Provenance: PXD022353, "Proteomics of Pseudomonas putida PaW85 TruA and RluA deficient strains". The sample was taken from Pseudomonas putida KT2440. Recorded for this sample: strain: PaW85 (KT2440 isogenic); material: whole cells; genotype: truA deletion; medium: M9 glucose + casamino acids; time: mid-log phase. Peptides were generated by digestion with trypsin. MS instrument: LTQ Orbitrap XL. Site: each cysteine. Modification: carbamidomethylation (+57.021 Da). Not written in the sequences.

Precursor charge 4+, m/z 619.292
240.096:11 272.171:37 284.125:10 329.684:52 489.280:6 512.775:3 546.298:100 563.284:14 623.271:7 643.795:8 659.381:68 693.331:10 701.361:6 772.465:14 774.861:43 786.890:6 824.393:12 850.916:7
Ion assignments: y2 272.171 | y5²⁺ 329.684 | y10²⁺ 643.795 | y11²⁺ 693.331 | y12²⁺ 774.861 | y13²⁺ 824.393 | b2-NH3 240.096 | b6-H2O 623.271 | int(PAD) 284.125
Best candidate: QQTPADWVYVNHFDDTREPR 0.90
Modifications: none
Elemental formula: C109H156N32O35
Monoisotopic mass: 2473.1411 Da
Matched intensity: 46%
Bond coverage: 6 of 19
From protein: endopeptidase La (PP_0680, Q88Q18)
Protein's organism: Pseudomonas putida
Order not fixed by the main ion series: Q1-W7, N11-D15, T16-E18, P19-R20